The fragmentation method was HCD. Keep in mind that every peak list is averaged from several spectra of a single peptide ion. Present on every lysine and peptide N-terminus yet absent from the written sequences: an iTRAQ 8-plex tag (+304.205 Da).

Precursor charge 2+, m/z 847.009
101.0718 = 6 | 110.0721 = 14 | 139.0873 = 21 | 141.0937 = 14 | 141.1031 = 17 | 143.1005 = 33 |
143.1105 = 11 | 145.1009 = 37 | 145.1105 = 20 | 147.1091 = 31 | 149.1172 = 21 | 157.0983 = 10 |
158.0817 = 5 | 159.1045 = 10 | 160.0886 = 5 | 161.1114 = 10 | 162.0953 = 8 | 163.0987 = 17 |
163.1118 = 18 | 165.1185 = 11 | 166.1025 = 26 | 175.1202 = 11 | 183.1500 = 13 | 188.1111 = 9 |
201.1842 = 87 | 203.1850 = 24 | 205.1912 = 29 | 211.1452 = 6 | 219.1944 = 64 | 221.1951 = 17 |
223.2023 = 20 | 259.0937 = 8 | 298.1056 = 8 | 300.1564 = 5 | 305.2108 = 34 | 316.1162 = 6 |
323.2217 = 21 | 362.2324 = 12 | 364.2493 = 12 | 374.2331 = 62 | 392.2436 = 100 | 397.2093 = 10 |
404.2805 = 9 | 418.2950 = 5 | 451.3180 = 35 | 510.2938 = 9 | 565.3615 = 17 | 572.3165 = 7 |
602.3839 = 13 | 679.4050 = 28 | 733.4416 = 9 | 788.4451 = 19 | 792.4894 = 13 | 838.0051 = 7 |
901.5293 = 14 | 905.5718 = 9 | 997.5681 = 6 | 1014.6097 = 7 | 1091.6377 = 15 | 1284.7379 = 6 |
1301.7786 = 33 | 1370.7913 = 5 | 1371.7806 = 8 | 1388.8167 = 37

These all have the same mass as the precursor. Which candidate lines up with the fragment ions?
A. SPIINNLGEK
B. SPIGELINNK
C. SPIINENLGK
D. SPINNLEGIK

B, SPIGELINNK. Match counts for b and y ions: 5 for A, 12 for B, 5 for C and 5 for D.

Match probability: 0.99
Annotated peaks:
- 300.1564: int(IGE)
- 305.2108: tag ion
- 364.2493: a1
- 392.2436: b1
- 397.2093: int(PIGE)
- 451.3180: y1
- 510.2938: int(PIGEL)
- 565.3615: y2
- 602.3839: b3
- 679.4050: y3
- 788.4451: b5
- 792.4894: y4
- 838.0051: prec-H2O++
- 901.5293: b6
- 905.5718: y5
- 1014.6097: b7
- 1091.6377: y7
- 1284.7379: y9-NH3
- 1301.7786: y9